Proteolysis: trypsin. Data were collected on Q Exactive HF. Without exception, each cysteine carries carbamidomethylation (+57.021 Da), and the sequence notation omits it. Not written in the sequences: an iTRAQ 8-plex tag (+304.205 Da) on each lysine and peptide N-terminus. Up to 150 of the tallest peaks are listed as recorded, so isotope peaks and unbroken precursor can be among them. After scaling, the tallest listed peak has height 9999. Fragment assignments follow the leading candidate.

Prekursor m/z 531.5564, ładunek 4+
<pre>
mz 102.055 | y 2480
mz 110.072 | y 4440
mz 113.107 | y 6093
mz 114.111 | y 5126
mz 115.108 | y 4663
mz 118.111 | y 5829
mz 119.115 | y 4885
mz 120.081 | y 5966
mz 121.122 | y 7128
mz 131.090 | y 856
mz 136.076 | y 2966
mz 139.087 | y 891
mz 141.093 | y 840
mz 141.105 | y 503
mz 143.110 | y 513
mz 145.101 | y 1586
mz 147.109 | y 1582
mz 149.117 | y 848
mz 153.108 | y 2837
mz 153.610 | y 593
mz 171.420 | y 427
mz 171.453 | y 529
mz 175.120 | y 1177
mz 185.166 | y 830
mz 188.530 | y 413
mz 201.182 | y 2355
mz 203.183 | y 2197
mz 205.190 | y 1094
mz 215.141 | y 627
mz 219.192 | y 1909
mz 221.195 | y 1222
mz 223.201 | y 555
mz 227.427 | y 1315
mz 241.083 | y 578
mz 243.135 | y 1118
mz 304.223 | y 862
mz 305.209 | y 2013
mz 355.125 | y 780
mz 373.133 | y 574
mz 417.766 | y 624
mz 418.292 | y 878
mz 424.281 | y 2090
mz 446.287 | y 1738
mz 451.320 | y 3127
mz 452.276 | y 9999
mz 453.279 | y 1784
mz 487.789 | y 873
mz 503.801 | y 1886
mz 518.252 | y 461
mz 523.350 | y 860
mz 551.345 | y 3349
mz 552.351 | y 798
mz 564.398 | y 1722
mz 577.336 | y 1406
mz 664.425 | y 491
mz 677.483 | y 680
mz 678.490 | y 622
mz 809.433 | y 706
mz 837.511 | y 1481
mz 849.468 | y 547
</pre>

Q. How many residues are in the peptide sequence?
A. Peptide length = 12 residues.

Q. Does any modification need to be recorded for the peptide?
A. The answer is no.

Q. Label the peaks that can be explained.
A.
ion	m/z
y1 +K	451.320
y2 +I	564.398
y3 +I	677.483
y4 +C	837.511
y5++ +H	487.789
b1 +F	452.276
b2 +V	551.345
b3 +I	664.425
a1	424.281
a2	523.350
internal EEN-H2O	355.125
internal EEN	373.133
imm. E	102.055
imm. H	110.072
intact tag	305.209
reporter	113.107
reporter	114.111
reporter	115.108
reporter	118.111
reporter	119.115
reporter	121.122
b1 M+1	453.279
b2 M+1	552.351

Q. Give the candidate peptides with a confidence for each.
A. FVIEENLHCIIK
Posterior probability: 99%